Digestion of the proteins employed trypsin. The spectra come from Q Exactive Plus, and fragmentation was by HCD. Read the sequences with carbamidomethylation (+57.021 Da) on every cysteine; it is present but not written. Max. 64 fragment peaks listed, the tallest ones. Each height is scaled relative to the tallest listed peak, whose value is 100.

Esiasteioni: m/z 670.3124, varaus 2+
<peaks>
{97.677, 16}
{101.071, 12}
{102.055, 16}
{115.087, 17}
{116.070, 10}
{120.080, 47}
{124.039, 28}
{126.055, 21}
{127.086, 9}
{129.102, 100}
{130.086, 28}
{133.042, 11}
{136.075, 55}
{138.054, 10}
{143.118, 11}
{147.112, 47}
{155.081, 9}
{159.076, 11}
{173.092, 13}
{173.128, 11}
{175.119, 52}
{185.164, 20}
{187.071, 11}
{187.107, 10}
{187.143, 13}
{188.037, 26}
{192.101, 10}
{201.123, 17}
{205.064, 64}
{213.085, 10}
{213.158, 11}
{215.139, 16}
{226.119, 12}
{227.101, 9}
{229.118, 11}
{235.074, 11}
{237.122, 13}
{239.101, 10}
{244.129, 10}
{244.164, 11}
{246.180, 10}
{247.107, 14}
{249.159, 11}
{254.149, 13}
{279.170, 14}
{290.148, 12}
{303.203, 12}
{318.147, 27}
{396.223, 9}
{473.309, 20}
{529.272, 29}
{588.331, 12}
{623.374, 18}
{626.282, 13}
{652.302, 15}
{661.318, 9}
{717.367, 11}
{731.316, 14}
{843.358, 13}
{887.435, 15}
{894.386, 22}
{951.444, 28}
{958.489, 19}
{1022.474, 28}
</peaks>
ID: GM(ox)IASM(ox)EDAVGVK
ID confidence: 99%
Other possibilities: none
Theoretical neutral mass: 1338.6159 Da
Precursor mass error: -4.2 ppm
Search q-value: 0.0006
Measured neutral mass: 1338.610 Da
Order not shown by the fragments: G1-M2, S5-M6, A9-V10
Identified fragments:
ion	m/z
y(1)-H2O	129.102
b(2)	205.064
y(1)	147.112
y(1)-NH3	130.086
y(9)	951.444
y(10)	1022.474
b(3)	318.147
y(5)	473.309
immonium E	102.055
b(3)-CH4SO	254.149
a(3)	290.148
y(3)	303.203
y(6)	588.331
y(7)	717.367
y(2)	246.180
parent-H2O²⁺	661.318